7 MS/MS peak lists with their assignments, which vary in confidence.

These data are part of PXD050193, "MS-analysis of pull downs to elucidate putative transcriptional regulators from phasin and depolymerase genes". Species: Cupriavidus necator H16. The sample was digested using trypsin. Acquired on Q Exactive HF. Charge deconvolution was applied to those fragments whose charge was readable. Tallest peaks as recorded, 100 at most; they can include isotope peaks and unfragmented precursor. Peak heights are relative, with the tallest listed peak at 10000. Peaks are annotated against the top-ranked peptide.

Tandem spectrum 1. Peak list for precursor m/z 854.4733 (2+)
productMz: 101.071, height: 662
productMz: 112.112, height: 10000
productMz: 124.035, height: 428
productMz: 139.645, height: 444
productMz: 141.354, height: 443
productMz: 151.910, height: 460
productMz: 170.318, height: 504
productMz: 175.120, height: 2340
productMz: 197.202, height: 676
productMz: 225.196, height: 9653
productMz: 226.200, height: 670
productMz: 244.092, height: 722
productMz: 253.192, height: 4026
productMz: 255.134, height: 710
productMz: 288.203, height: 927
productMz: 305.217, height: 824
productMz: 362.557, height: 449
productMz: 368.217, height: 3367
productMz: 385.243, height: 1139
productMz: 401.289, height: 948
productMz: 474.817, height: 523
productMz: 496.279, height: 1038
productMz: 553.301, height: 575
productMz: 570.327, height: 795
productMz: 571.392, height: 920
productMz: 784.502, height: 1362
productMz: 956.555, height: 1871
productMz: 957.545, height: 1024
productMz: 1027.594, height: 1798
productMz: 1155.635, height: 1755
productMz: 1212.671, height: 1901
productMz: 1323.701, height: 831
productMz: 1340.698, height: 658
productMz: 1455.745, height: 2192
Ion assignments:
101.071: immonium Q
112.112: a1
175.120: y1
225.196: a2
226.200: a2 isotope
244.092: internal-DQ
253.192: b2
288.203: y2
368.217: b3
401.289: y3
496.279: b4
553.301: b5
571.392: y5
784.502: y7
956.555: y9
1027.594: y10
1155.635: y11
1212.671: y12
1323.701: y13-NH3
1455.745: y14
Top hit: (+26)-LLDQGQAGDNVGLLLR - 80%

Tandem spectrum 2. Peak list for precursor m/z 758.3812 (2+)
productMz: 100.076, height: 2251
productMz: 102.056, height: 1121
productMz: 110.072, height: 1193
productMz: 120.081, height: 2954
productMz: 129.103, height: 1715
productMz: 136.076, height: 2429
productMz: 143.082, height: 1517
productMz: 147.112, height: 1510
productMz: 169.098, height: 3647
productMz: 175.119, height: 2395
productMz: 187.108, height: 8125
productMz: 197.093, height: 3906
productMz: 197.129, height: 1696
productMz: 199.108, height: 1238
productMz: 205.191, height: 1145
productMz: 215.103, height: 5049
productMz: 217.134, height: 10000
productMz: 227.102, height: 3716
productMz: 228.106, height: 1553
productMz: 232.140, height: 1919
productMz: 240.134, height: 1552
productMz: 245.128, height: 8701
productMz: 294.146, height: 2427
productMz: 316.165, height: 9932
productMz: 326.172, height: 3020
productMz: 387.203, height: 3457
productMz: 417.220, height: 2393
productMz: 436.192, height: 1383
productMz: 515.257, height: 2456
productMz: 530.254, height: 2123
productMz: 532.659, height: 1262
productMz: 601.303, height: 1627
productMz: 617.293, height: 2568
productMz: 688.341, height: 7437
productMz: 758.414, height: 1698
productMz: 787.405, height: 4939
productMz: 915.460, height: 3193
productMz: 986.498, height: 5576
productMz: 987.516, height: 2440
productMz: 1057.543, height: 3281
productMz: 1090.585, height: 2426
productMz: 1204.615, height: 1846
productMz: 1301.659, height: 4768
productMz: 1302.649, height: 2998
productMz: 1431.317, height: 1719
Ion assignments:
102.056: immonium E
120.081: immonium F
143.082: internal-AA
175.119: y1
187.108: a2
197.093: b2-H2O
199.108: internal-TP
215.103: b2
217.134: internal-PF-CO
232.140: y2
245.128: internal-PF
294.146: b3-H2O
316.165: internal-PFA
387.203: internal-PFAA
417.220: y4
530.254: b5
601.303: b6
617.293: y6
688.341: y7
787.405: y8
915.460: y9
986.498: y10
1057.543: y11
1204.615: y12
1301.659: y13
Top hit: (+26)-STPFAAQVAAENAGR - 90%

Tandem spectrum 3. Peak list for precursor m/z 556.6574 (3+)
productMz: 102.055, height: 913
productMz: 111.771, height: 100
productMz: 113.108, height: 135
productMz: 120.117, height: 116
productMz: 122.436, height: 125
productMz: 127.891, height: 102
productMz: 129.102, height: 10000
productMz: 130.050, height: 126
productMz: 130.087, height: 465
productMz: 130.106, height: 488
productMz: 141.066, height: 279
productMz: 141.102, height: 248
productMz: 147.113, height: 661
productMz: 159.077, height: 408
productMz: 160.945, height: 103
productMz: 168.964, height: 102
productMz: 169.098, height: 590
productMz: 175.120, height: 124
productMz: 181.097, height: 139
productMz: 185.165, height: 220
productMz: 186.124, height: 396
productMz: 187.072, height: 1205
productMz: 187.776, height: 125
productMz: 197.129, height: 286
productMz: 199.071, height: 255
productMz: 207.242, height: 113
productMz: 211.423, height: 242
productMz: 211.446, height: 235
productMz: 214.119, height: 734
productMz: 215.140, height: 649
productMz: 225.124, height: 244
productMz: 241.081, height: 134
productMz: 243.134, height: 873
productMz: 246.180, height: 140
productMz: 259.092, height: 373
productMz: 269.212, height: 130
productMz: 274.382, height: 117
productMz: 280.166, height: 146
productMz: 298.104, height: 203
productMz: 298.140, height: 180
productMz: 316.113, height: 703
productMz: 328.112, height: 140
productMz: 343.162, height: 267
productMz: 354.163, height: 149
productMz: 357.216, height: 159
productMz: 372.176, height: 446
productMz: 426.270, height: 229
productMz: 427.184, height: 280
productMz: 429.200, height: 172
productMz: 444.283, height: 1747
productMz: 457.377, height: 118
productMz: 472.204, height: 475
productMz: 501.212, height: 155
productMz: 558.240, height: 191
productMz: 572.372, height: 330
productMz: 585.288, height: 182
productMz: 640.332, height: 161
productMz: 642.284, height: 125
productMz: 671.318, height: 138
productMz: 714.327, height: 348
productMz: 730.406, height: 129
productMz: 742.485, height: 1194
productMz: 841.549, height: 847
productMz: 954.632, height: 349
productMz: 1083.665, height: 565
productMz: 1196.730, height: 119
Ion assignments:
102.055: immonium E
129.102: a1
130.087: y1-NH3
130.106: a1 isotope
147.113: y1
159.077: internal-GE-CO
186.124: a2
187.072: internal-GE
214.119: b2
215.140: internal-EI-CO
225.124: internal-EI-H2O
241.081: internal-EE-H2O
243.134: internal-EI
246.180: y2
259.092: internal-EE
298.104: internal-GEE-H2O
316.113: internal-GEE
343.162: b3
354.163: internal-EEI-H2O
372.176: internal-EEI
426.270: y4-H2O
429.200: internal-GEEI
444.283: y4
472.204: b4
572.372: y5
585.288: b5
714.327: b6
742.485: y7
841.549: y8
954.632: y9
1083.665: y10
Top hit: (cam)-VGEEIEIVGIKPTVK - 75%

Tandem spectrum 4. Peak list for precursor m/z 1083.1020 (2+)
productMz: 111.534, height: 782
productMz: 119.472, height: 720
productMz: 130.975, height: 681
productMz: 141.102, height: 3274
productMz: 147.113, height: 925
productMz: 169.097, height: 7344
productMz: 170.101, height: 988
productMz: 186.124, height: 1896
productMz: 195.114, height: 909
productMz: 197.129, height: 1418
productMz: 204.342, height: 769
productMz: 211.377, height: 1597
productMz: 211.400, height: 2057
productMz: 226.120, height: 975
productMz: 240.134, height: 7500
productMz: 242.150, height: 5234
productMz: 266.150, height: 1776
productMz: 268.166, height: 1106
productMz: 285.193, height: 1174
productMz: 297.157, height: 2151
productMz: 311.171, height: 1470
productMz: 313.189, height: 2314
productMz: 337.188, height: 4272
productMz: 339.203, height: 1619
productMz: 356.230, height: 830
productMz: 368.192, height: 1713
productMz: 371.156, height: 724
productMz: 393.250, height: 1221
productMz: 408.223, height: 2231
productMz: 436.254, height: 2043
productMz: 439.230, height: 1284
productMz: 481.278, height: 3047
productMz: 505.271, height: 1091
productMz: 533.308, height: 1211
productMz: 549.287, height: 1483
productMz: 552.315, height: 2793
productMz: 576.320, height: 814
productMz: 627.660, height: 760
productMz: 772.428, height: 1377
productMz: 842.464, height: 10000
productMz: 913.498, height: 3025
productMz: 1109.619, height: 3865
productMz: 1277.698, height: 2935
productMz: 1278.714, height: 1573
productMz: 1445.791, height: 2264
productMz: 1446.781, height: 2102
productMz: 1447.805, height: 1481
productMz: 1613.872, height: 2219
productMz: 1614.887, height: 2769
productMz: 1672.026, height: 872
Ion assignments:
147.113: y1
240.134: internal-APA
242.150: b3
266.150: internal-PAP
268.166: internal-APV
285.193: a4
311.171: internal-APAA
313.189: b4
337.188: internal-PAAP
339.203: internal-APVA
393.250: internal-PPVV
408.223: internal-PAAPA
436.254: internal-PAPVA
481.278: b6
533.308: internal-PAPAPV
549.287: y5
552.315: b7
842.464: y8
913.498: y9
1109.619: y11
1277.698: y13
1445.791: y15
1613.872: y17
1614.887: y17 isotope
Top hit: GALAPAAPAPAPAPVAPPVVSSEK - 90%

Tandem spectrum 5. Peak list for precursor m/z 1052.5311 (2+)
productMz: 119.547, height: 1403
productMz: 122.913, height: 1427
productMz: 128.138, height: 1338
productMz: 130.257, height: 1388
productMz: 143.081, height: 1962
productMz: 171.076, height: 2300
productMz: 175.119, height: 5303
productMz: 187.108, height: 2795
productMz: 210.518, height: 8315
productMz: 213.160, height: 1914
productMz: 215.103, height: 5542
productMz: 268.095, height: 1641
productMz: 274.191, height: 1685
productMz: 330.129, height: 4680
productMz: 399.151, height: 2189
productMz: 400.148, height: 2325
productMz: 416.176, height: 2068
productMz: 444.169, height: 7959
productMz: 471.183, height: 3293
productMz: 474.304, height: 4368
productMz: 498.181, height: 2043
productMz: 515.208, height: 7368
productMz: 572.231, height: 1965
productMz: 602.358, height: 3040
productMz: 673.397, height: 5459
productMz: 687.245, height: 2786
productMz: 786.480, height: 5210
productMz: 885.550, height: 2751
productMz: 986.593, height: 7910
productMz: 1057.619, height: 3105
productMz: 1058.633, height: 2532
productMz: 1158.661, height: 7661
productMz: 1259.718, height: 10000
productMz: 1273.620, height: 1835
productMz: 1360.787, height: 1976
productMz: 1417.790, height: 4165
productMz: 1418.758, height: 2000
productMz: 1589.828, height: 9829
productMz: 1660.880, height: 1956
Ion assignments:
175.119: y1
187.108: a2
213.160: internal-VL
215.103: b2
274.191: y2
330.129: b3
416.176: a4
444.169: b4
474.304: y4
498.181: b5-NH3
515.208: b5
572.231: b6
602.358: y5
673.397: y6
687.245: b7
786.480: y7
885.550: y8
986.593: y9
1057.619: y10
1158.661: y11
1259.718: y12
1360.787: y13
1417.790: y14
1589.828: y16
1660.880: y17
Top hit: (+26)-TSDNAGDGTTTATVLAQSIVR - 80%

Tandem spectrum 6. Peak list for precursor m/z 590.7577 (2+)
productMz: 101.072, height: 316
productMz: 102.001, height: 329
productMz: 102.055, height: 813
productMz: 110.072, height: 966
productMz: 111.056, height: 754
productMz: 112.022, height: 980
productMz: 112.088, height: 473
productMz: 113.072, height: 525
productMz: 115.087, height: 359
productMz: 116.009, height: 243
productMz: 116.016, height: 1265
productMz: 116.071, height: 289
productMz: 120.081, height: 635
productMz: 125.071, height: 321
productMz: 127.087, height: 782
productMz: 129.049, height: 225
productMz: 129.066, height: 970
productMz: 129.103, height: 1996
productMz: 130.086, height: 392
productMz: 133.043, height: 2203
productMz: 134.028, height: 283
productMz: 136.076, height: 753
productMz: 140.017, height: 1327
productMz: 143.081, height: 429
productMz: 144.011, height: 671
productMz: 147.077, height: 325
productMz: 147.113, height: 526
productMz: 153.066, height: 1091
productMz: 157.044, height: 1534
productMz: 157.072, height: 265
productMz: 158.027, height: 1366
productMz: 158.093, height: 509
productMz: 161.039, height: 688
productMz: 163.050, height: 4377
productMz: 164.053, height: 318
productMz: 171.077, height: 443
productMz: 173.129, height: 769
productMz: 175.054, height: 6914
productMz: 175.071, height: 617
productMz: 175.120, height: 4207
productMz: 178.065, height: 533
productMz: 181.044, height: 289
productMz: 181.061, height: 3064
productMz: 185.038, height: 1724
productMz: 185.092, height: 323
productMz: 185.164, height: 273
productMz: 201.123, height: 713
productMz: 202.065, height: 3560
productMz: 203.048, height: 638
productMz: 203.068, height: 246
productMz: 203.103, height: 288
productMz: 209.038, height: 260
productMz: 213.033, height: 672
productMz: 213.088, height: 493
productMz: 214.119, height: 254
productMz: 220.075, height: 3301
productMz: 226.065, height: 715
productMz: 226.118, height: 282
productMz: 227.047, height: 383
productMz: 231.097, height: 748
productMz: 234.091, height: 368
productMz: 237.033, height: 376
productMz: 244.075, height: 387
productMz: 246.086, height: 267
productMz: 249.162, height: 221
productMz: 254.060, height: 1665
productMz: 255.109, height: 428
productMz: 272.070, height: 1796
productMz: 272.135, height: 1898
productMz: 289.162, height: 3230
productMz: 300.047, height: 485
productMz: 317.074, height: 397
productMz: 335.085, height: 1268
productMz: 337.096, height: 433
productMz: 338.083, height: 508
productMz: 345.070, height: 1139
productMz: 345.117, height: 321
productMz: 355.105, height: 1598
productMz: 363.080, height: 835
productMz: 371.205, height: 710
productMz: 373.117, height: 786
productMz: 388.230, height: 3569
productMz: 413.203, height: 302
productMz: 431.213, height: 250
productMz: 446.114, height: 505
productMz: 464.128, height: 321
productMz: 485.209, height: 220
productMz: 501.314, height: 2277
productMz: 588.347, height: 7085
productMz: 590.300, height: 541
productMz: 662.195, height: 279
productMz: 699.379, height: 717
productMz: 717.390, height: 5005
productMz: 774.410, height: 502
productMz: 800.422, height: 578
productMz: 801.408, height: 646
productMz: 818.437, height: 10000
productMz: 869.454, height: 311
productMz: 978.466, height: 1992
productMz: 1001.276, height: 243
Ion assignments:
102.055: immonium E
112.088: immonium R-NH3
133.043: immonium C(cam)
158.093: y1-NH3
173.129: internal-SL-CO
175.054: a1
175.120: y1
201.123: internal-SL
203.048: b1
203.103: internal-TE-CO
213.088: internal-TE-H2O
214.119: internal-VN
231.097: internal-TE
272.135: y2-NH3
289.162: y2
335.085: a2
345.070: b2-H2O
363.080: b2
371.205: y3-NH3
388.230: y3
431.213: internal-TESL
446.114: b3-H2O
464.128: b3
501.314: y4
588.347: y5
662.195: b5-H2O
699.379: y6-H2O
717.390: y6
800.422: y7-H2O
801.408: y7-NH3
818.437: y7
978.466: y8
Top hit: (ac)-C(cam)C(cam)TESLVNR - 90%

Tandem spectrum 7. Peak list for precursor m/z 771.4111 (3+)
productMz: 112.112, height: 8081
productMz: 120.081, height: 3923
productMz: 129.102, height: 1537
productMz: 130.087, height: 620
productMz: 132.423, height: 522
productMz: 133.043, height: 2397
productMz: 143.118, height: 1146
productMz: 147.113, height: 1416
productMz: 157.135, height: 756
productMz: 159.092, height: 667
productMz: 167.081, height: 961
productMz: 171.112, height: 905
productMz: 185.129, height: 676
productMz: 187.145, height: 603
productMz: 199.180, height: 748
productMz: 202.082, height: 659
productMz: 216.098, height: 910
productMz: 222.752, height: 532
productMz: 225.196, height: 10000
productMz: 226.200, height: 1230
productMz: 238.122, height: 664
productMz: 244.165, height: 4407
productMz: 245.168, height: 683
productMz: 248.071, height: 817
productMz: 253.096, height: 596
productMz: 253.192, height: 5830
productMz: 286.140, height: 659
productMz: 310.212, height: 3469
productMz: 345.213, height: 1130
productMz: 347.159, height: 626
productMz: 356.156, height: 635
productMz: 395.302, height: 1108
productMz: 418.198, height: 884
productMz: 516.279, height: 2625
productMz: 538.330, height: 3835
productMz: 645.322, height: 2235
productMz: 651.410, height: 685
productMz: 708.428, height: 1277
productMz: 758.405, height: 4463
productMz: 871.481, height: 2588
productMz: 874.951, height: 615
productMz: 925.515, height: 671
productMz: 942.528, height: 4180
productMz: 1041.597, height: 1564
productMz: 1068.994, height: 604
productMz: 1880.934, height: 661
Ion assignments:
112.112: a1
129.102: y1-H2O
130.087: y1-NH3
133.043: immonium C(cam)
143.118: internal-IG-CO
147.113: y1
157.135: internal-AI-CO
171.112: internal-IG
185.129: internal-AI
202.082: internal-NS
216.098: internal-TN
225.196: a2
226.200: a2 isotope
244.165: y2
245.168: y2 isotope
248.071: internal-SC(cam)
253.192: b2
286.140: internal-GID
310.212: b3
345.213: y3
516.279: y5
538.330: b5
645.322: y6
651.410: b6
708.428: b7
758.405: y7
942.528: y9
1041.597: y10
Top hit: (+26)-IIGIDLGTTNSC(cam)VAILEGNTPK - 85%